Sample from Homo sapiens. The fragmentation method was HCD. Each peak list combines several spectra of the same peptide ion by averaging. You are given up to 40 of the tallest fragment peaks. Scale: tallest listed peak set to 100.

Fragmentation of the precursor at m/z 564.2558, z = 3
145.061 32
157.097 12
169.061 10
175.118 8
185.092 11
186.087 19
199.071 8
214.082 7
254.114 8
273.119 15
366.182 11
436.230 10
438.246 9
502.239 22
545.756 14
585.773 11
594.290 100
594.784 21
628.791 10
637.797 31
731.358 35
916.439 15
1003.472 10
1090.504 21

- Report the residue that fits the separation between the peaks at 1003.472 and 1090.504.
  Observed 87.032, residue mass 87.032, matched to serine (S).

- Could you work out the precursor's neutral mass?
  That works out to 1689.746 Da: (m/z − 1.00728) × 3.

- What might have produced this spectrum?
  #1 SGSGQSPSSGQHGTGFGR (confidence 0.99)

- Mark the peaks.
    175.118 y1
  436.230 y4
  731.358 y7
  366.182 y7^2
  916.439 y9
  1003.472 y10
  502.239 y10^2
  1090.504 y11
  545.756 y11^2
  637.797 y13^2
  145.061 b2
  585.773 y12-NH3^2
  628.791 y13-H2O^2
  214.082 b3-H2O
  157.097 internal SP-CO
  185.092 internal SP
  186.087 internal GQ
  273.119 internal SGQ

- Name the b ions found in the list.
  b2.

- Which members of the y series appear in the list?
  y1, y4, y7, y9, y10, y11 and y13.

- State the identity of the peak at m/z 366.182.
  What appears at m/z 366.182 is y7^2, namely the last 7 residues (HGTGFGR), charge 2+.